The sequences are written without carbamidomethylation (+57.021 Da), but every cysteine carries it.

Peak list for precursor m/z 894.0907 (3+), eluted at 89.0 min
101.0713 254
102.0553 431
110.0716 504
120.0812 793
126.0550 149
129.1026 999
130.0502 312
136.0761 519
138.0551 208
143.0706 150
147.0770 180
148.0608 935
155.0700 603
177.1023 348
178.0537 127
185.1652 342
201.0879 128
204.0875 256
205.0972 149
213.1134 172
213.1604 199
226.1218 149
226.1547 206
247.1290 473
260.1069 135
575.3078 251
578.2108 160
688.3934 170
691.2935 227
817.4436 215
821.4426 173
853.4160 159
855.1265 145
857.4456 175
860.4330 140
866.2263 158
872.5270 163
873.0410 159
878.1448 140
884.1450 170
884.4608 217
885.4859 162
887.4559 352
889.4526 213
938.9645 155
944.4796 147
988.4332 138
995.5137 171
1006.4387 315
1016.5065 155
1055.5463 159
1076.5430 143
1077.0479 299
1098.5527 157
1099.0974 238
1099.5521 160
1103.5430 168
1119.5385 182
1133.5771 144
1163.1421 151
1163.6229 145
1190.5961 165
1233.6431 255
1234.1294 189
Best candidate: GFEDELSEVLENQSSQAELKEAVE [99%]
Modifications: none
Bonds covered: 14 of 23
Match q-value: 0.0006
Protein match: Chromogranin-A (CHGA, P10645)
Residues the ladder does not order: G1-F2, E3-E5, S7-E8, E11-Q13, Q16-A17, K20-A22
Peak assignments: y1 (148.0608), Imm-F (120.0812), y2 (247.1290), Imm-E (102.0553), y16++ (887.4559), a2 (177.1023), b9 (1006.4387), y1-H2O (130.0502), Imm-Q (101.0713), y5 (575.3078), b6 (691.2935), y7 (817.4436), b10 (1119.5385), y6 (688.3934), y10 (1103.5430), y11 (1190.5961), b5 (578.2108), y9 (1016.5065), b2 (205.0972), b9-H2O (988.4332)

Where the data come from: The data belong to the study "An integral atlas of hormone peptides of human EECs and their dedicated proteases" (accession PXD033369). The biological source of the sample is Homo sapiens. Conditions of this sample: genotype: CPE knockout. The analysis was done without digesting the sample with a protease. The measurements were made on Orbitrap Exploris 480.